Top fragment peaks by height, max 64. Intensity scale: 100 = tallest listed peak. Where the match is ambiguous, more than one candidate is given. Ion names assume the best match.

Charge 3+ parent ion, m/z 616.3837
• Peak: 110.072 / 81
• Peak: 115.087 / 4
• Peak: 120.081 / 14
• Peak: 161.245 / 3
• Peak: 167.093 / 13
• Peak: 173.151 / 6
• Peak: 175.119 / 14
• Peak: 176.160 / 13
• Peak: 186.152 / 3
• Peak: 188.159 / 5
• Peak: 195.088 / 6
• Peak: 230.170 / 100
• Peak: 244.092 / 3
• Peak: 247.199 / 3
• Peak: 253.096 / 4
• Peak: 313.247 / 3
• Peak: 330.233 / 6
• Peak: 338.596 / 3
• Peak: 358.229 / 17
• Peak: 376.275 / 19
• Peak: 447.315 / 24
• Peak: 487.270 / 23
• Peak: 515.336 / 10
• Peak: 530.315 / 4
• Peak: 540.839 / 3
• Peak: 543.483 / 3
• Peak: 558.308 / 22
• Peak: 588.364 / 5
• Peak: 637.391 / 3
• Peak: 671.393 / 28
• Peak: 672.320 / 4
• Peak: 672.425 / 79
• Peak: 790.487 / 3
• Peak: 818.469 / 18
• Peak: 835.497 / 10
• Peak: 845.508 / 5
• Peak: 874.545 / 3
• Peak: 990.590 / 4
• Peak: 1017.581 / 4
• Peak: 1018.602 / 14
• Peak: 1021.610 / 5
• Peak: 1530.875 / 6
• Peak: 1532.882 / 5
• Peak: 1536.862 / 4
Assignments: 376.275 y1+; 447.315 y2+; 672.425 y4+; 358.229 b1+; 487.270 b2+; 558.308 b3+; 671.393 b4+; 818.469 b5+; 588.364 b6++; 330.233 a1+; 530.315 a3+; 120.081 imm F; 230.170 intact tag
First choice: (+229.16)-QEALFK(+229.16)PQAK(+229.16)
Certainty: 0.99
Elemental formula: C77[13C]12H146N17[15N]3O21
Explained intensity: 59%
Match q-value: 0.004
Protein match: TRAF family member-associated NF-kappa-B activator (TANK, Q92844)
Protein positions: 190-199
Measured neutral mass: 1846.129 Da

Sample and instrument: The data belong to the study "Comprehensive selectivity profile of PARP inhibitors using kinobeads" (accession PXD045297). Taxon: Homo sapiens. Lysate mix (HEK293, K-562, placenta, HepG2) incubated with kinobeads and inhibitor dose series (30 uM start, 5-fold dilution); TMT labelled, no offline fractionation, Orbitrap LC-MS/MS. Recorded for this sample: material: lysate mix of HEK293, K-562, HepG2 cells and placenta; method: kinobeads pull-down, TMT labelled. Protein cleavage by trypsin.